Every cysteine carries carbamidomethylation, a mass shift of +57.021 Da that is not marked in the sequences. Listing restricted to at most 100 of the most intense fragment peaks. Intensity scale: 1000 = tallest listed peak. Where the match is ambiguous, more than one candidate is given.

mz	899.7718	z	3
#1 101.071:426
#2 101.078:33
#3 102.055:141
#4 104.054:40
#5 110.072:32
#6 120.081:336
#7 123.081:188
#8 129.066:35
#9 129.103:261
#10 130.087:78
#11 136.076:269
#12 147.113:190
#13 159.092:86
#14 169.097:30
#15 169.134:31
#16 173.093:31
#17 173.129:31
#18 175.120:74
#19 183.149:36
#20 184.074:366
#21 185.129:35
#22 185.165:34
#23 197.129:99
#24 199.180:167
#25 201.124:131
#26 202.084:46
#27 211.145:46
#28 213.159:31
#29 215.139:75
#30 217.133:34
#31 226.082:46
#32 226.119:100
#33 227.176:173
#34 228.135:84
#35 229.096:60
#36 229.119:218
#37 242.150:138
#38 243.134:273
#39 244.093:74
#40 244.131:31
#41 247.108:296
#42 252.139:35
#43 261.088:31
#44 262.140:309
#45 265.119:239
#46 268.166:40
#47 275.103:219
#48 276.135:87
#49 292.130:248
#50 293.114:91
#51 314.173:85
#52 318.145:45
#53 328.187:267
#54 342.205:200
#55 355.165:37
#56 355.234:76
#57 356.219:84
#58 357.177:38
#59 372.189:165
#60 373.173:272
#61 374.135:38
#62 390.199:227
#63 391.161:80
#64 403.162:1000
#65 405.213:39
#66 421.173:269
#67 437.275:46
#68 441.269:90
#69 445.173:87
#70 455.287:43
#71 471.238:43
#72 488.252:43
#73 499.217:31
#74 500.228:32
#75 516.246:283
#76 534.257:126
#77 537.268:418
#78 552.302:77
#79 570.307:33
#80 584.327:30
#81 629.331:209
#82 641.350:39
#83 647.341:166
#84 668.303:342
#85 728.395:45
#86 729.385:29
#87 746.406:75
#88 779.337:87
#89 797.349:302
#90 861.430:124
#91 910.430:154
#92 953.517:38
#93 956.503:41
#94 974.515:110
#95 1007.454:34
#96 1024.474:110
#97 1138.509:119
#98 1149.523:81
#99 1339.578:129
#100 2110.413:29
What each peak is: y1 +K (147.113); y2 +D (262.140); y3 +Q (390.199); y4 +F (537.268); y5 +M (668.303); y6 +E (797.349); y7 +L (910.430); y8 +N (1024.474); y9 +N (1138.509); y11 +SN (1339.578); b2 +EY (293.114); b3 +Q (421.173); b4 +L (534.257); b5 +L (647.341); b6 +V (746.406); b7 +D (861.430); b8 +L (974.515); y1-H2O (129.103); y1-NH3 (130.087); y2-H2O (244.131); y3-H2O (372.189); y3-NH3 (373.173); y6-H2O (779.337); y8-NH3 (1007.454); b2-H2O (275.103); b3-H2O (403.162); b4-H2O (516.246); b5-H2O (629.331); b6-H2O (728.395); b6-NH3 (729.385); b8-H2O (956.503); a1 (102.055); a2 (265.119); LV-CO internal (185.165); LL-CO internal (199.180); DL-CO internal (201.124); SN internal (202.084); LV internal (213.159); LE-CO internal (215.139); LL internal (227.176); NL internal (228.135); DL internal (229.119); QL internal (242.150); LE internal (243.134); QD internal (244.093); EM internal (261.088); FQ internal (276.135); YQ internal (292.130); LEA internal (314.173); LVD internal (328.187); DLL internal (342.205); QLL internal (355.234); LLE internal (356.219); NLE internal (357.177); FQD internal (391.161); YQL internal (405.213); LLVD internal (441.269); immonium Q (101.071); immonium M (104.054); immonium F (120.081); immonium Y (136.076)
Candidate peptides: {"EYQLLVDLLEAASNNNLEMFQDK": "99%"}
Mass error: -2.5 ppm
Share of listed intensity explained: 80%
Cleavages seen: 17 of 22
Protein: Probable vesicular-fusion protein sec17 homolog (B1D1.150, Q9P6A5)
Residues: 237-259
Species: Neurospora crassa
Residues the ladder does not order: E1-Y2, L9-A12, S13-N14

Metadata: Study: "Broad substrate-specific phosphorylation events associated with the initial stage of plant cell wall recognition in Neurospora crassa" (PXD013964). Origin (species): Neurospora crassa. Sample details: strain: FGSC 2489; genotype: wild type; medium: Vogel's salts, pre-grown on 2% sucrose; treatment: D-galacturonic acid + L-rhamnose; dose: 1 mM each; time: 2 minute. Enzyme used for proteolysis: trypsin. Tandem mass spectra were obtained on Q Exactive.